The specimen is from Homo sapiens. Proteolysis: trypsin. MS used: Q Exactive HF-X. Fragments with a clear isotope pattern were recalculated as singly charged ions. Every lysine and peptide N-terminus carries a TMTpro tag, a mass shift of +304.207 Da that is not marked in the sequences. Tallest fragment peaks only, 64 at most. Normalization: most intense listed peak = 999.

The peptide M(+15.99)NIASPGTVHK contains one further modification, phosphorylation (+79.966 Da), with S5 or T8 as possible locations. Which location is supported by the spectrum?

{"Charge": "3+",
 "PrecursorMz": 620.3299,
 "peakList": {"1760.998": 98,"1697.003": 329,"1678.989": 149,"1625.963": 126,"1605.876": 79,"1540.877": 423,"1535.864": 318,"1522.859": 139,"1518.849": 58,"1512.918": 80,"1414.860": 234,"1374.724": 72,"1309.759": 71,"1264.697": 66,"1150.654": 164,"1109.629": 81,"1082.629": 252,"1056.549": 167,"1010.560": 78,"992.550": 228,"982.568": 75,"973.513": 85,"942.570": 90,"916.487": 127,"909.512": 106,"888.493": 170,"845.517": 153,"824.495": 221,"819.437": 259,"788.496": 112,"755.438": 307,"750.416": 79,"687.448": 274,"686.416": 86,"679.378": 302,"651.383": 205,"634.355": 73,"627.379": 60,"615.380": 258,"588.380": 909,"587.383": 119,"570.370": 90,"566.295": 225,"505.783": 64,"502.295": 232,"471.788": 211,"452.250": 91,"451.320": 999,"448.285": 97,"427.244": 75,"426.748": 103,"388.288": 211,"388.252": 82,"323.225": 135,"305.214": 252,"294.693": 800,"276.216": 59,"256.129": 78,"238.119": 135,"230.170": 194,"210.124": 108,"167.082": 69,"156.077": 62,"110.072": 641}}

The peptide is M(+15.99)NIAS(+79.97)PGTVHK; the site is S5. Ion(s) y6²⁺ at 471.788, y4 at 788.496 and y5 at 845.517: match for S5, no match for T8.

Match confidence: 0.99
What each peak is: imm H = 110.072, int PGT-H2O = 238.119, int PGT = 256.129, y2²⁺ = 294.693, cleaved tag = 305.214, y1 = 451.320, b1 = 452.250, y6²⁺ = 471.788, b2-CH4SO = 502.295, b2 = 566.295, y2-H2O = 570.370, y2 = 588.380, b3-CH4SO = 615.380, a3 = 651.383, b3 = 679.378, b4-CH4SO = 686.416, y3 = 687.448, b4 = 750.416, y4 = 788.496, b5-H3PO4 = 819.437, y5 = 845.517, b6-H3PO4 = 916.487, y6 = 942.570, b7-H3PO4 = 973.513, y8-H3PO4 = 1082.629, y10-H3PO4 = 1309.759